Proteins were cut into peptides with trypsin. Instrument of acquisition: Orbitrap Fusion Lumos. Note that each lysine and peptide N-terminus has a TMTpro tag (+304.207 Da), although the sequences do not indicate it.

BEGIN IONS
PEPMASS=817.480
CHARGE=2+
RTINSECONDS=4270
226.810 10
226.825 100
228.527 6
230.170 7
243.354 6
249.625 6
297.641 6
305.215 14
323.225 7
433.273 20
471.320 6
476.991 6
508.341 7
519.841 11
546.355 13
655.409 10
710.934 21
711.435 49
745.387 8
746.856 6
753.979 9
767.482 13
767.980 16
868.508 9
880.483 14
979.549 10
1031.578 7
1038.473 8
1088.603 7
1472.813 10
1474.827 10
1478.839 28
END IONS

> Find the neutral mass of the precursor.
First m/z − 1.00728, then × 2: 1632.945 Da.

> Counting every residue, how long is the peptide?
9 amino acid residues.

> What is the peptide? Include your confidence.
QLGYNVFKG
Confidence: 99%

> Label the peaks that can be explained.
433.273 → b1
880.483 → b5
305.215 → intact tag
546.355 → b2
979.549 → b6
655.409 → y3
508.341 → y2
1031.578 → y6
1088.603 → y7